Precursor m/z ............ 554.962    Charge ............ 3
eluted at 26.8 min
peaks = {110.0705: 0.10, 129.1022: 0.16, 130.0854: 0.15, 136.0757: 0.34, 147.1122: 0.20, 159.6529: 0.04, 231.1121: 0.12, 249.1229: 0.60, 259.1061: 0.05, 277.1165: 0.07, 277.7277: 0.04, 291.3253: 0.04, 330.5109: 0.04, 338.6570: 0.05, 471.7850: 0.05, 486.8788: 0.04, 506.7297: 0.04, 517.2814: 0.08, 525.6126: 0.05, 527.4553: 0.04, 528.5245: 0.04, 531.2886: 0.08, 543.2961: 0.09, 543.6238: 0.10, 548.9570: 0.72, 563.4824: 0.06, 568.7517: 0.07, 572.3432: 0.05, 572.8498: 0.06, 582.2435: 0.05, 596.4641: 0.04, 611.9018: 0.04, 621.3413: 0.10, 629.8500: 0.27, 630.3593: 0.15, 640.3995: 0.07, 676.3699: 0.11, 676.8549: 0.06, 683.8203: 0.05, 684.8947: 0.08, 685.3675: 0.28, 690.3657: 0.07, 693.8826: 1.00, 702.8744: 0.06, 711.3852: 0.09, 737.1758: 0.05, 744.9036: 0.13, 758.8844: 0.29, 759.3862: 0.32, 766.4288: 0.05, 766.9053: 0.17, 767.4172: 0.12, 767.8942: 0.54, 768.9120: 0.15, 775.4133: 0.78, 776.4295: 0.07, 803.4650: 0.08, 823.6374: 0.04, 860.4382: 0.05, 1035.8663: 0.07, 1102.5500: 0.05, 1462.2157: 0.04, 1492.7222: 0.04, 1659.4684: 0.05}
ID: (ac)-AYQDRLAYLRSHK 99%
Modified residues: acetylation on the N-terminus | Intensity explained: 66% | Protein's organism: Homo sapiens | Measured neutral mass: 1661.864 Da | Order not shown by the fragments: L6-A7, L9-S11
Fragment annotation:
m/z 110.0705: Imm-H
m/z 129.1022: y1-H2O
m/z 130.0854: y1-NH3
m/z 136.0757: Imm-Y
m/z 147.1122: y1
m/z 249.1229: a2
m/z 259.1061: b2-H2O
m/z 277.1165: b2
m/z 338.6570: b5++
m/z 517.2814: y12+++
m/z 548.9570: precursor-H2O+++
m/z 572.3432: y9++
m/z 572.8498: y9++ isotope
m/z 621.3413: y10-NH3++
m/z 629.8500: y10++
m/z 640.3995: y5
m/z 685.3675: y11-NH3++
m/z 690.3657: b11++
m/z 693.8826: y11++
m/z 758.8844: b12++
m/z 759.3862: b12++ isotope
m/z 766.9053: y12-NH3++
m/z 775.4133: y12++
m/z 803.4650: y6
m/z 860.4382: b7

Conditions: organism=Homo sapiens. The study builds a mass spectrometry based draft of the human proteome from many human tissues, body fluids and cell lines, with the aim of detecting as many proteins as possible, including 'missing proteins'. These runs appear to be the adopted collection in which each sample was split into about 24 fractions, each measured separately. Peptides were generated by digestion with trypsin. The peptide ions were fragmented by HCD.